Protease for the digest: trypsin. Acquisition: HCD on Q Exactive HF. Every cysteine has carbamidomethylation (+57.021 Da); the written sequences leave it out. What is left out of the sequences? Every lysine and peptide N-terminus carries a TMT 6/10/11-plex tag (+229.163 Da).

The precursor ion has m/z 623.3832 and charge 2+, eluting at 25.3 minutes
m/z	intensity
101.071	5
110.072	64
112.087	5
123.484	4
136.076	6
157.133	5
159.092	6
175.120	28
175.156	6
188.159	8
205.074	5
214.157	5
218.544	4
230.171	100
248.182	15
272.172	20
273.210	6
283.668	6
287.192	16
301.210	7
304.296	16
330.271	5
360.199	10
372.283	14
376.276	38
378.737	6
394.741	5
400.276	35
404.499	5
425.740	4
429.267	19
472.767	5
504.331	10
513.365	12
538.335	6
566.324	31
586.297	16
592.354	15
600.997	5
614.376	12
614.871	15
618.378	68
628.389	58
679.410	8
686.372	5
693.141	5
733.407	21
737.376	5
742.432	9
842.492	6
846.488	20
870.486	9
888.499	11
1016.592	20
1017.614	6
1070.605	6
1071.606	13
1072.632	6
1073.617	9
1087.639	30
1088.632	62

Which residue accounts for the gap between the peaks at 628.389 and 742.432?
The gap is 114.043, which matches asparagine (N), residue mass 114.043.

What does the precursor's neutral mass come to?
Applying (m/z − 1.00728) × 2 yields 1244.752 Da.

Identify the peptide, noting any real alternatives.
GLIDNQK, almost certain

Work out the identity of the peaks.
immonium Q = 101.071 | whole tag = 230.171 | b1 = 287.192 | a2 = 372.283 | y1 = 376.276 | b2 = 400.276 | y2 = 504.331 | b3 = 513.365 | prec-H2O^2 = 614.376 | prec-NH3^2 = 614.871 | y3 = 618.378 | b4 = 628.389 | y4 = 733.407 | b5 = 742.432 | a6 = 842.492 | y5 = 846.488 | b6 = 870.486

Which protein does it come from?
Aldehyde dehydrogenase, dimeric NADP-preferring (Aldh3a1, P11883), residues 296 to 302.

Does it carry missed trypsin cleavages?
It has none.

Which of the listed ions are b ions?
b1, b2, b3, b4, b5 and b6.